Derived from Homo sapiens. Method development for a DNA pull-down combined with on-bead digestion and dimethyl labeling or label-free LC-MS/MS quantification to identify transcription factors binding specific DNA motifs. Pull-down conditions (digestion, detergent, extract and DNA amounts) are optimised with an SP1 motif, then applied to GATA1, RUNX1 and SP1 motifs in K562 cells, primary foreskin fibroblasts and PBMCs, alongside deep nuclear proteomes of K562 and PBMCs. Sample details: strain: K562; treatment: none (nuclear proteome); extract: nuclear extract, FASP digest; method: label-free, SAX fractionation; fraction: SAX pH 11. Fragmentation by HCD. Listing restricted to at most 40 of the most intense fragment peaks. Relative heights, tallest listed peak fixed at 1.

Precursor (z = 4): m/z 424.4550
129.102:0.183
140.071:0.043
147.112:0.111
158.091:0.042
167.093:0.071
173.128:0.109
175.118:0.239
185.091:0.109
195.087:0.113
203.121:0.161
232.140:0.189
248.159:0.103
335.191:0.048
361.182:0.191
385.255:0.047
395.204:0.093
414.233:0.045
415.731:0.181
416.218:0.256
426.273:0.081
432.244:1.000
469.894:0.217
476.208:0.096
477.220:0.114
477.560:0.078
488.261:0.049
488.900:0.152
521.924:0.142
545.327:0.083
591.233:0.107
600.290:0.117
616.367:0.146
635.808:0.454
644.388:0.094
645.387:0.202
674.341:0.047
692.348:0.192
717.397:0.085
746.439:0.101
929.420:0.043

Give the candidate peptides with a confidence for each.
MVGHANRPLQDDEGR 99%

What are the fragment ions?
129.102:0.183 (?)
140.071:0.043 (?)
147.112:0.111 (?)
158.091:0.042 (y1-NH3)
167.093:0.071 (?)
173.128:0.109 (?)
175.118:0.239 (y1)
185.091:0.109 (?)
195.087:0.113 (?)
203.121:0.161 (a2)
232.140:0.189 (y2)
248.159:0.103 (?)
335.191:0.048 (?)
361.182:0.191 (y3)
385.255:0.047 (?)
395.204:0.093 (?)
414.233:0.045 (?)
415.731:0.181 (?)
416.218:0.256 (?)
426.273:0.081 (?)
432.244:1.000 (?)
469.894:0.217 (y12+++)
476.208:0.096 (y4)
477.220:0.114 (?)
477.560:0.078 (?)
488.261:0.049 (?)
488.900:0.152 (y13+++)
521.924:0.142 (y14+++)
545.327:0.083 (?)
591.233:0.107 (y5)
600.290:0.117 (y10++)
616.367:0.146 (?)
635.808:0.454 (y11++)
644.388:0.094 (?)
645.387:0.202 (?)
674.341:0.047 (?)
692.348:0.192 (?)
717.397:0.085 (?)
746.439:0.101 (?)
929.420:0.043 (?)

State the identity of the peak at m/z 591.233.
The signal at m/z 591.233 is annotated y5: the last 5 residues (DDEGR), charge 1+.

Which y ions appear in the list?
y1, y2, y3, y4, y5, y10, y11, y12, y13 and y14.

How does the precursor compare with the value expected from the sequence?
The m/z should be 424.4561 in theory, so the error is -2.7 ppm.